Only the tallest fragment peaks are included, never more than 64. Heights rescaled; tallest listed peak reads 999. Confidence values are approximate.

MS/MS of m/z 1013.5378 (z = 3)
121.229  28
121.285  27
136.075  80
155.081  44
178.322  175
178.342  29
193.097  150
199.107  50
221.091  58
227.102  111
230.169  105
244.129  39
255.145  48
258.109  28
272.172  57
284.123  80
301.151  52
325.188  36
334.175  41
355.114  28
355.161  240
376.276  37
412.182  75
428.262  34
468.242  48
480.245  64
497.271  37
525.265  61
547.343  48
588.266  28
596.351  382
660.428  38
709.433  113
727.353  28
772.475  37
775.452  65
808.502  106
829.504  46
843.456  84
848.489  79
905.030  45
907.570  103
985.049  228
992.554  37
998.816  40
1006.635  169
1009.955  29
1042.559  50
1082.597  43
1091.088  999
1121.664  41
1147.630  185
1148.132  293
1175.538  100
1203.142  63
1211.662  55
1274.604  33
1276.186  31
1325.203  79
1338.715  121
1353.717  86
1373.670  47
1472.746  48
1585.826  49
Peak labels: y2 = 272.172; y4 = 428.262; y6 = 596.351; y7 = 709.433; y8 = 808.502; y9 = 907.570; y10 = 1006.635; y11 = 1121.664; y13 = 1338.715; y14²⁺ = 848.489; y15²⁺ = 905.030; y16²⁺ = 985.049; y17²⁺ = 1042.559; y18²⁺ = 1091.088; y19²⁺ = 1147.630; y20²⁺ = 1211.662; y21²⁺ = 1276.186; b2 = 221.091; b3 = 334.175; y2-NH3 = 255.145; y20-NH3²⁺ = 1203.142; a2 = 193.097; internal GP = 155.081; internal PE-CO = 199.107; internal PE = 227.102; internal EQ = 258.109; internal GPE = 284.123; internal PAGV = 325.188; internal PEQ = 355.161; internal GPEQ = 412.182; internal PEQL = 468.242; internal PDC[Carbamidomethyl]LK[TMT6plex] = 843.456; imm. Y = 136.075; tag ion = 230.169; y19²⁺ iso1 = 1148.132
Sequence: GYLGPEQLPDC[Carbamidomethyl]LK[TMT6plex]GC[Carbamidomethyl]DVVVIPAGVPR
Confidence in the match: confident, 99%
Mods: carbamidomethylation on C11, a TMT 6/10/11-plex tag on K13 and carbamidomethylation on C15; Calculated monoisotopic mass: 3037.5932 Da; Precursor error: -0.5 ppm; From protein: Malate dehydrogenase, mitochondrial (MDH2, P40926); Organism: Homo sapiens; Precursor neutral mass: 3037.592 Da

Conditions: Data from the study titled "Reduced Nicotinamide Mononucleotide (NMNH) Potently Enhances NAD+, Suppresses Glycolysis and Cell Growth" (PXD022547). The sample analysed here came from Homo sapiens. Cleaved with trypsin. The measurements used Orbitrap Fusion Lumos as the mass spectrometer and HCD for fragmentation.